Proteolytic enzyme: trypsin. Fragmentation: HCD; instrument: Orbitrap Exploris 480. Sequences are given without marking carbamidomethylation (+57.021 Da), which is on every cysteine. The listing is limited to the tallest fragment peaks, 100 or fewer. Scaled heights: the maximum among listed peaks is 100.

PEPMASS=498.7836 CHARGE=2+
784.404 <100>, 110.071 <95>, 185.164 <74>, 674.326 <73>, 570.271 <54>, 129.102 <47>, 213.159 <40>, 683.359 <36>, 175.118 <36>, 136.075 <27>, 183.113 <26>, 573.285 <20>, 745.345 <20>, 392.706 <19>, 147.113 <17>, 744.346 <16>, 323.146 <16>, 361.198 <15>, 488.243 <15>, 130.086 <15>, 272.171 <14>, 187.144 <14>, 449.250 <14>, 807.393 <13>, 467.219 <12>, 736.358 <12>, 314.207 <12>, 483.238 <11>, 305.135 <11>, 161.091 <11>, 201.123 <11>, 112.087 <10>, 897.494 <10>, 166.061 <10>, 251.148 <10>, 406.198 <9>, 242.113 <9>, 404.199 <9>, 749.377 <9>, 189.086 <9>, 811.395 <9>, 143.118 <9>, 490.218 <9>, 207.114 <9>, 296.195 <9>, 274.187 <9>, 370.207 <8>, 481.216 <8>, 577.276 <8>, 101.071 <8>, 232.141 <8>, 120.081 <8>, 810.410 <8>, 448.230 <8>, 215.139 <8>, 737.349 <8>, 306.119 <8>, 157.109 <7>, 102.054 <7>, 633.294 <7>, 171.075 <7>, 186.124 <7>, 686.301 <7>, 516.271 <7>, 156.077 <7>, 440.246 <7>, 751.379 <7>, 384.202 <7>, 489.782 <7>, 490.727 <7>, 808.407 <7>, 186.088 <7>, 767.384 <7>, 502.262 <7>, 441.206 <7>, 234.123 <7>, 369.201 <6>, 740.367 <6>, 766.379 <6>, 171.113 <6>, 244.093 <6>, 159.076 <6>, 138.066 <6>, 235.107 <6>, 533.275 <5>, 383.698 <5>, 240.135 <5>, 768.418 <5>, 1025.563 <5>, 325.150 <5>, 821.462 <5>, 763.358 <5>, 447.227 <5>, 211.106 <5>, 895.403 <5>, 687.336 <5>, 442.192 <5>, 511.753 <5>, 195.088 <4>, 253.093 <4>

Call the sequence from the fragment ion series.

With m/z 498.7836 and charge 2+, the precursor has a neutral mass of 995.553 Da.

y series (read from the C-terminus; start 19.018, water plus a proton):
y1 175.118: +156.100 = R
y2 232.141: +57.023 = G
y3 369.201: +137.060 = H
y4 483.238: +114.037 = N
y5 570.271: +87.033 = S
y6 683.359: +113.088 = L/I
y7 784.404: +101.045 = T
y8 897.494: +113.090 = L/I
Last y -> MH+ (whole peptide): 99.07 = V

Here is the b series, read from the N-terminus and starting from a proton (1.007):
b2 213.159: +212.152 = a gap (could be L/I + V, in either order)
b3 314.207: +101.048 = T

The peptide matched here is VLTLSNHGR; its mass is calculated as 995.551 Da. The ladders do not distinguish L from I.

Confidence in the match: 0.99
Ion assignments:
y1 175.118
y2 232.141
y3 369.201
y4 483.238
y5 570.271
y6 683.359
y7 784.404
y7++ 392.706
y8 897.494
y8++ 449.250
b2 213.159
b3 314.207
y1-H2O 157.109
y7-NH3 767.384
y7-H2O++ 383.698
y8-H2O++ 440.246
b3-H2O 296.195
a2 185.164
parent-H2O++ 489.782
imm. H 110.071
imm. R-NH3 112.087